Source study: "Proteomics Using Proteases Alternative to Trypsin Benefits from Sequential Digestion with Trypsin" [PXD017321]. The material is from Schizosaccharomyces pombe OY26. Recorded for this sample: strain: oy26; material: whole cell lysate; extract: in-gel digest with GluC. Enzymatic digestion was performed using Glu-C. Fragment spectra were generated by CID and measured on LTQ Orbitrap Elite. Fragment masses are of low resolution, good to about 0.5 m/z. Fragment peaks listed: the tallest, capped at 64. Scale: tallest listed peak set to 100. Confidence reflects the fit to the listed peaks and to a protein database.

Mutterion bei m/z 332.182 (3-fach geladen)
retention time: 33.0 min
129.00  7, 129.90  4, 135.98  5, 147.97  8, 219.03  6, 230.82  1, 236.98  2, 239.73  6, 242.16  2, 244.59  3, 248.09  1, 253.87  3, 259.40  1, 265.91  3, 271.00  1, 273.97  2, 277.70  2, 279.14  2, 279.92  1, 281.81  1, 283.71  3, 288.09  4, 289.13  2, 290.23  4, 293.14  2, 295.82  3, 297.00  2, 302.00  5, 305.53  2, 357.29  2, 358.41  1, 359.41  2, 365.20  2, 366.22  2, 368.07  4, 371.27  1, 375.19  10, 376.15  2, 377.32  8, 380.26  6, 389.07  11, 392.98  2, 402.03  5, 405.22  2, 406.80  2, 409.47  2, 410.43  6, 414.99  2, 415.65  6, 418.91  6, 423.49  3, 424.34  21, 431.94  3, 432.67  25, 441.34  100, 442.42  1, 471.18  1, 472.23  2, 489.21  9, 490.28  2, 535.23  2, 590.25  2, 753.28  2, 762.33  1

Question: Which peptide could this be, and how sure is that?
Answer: LKYTNRAE
Match confidence: almost certain, 99%
Other candidates: none

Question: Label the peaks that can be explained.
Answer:
y1 147.97
y2 219.03
y3 375.19
y4 489.21
y5++ 295.82
y7++ 441.34
b2 242.16
b6++ 389.07
b7++ 424.34
y7-NH3++ or y7-H2O++ 432.67
imm. Y 135.98
y3 13C 376.15
y4 13C 490.28

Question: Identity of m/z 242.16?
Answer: Peak m/z 242.16 -> b2: the first 2 residues (LK), charge 1+.

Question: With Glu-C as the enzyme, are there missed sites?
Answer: None present.

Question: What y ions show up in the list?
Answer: y1, y2, y3, y4, y5 and y7.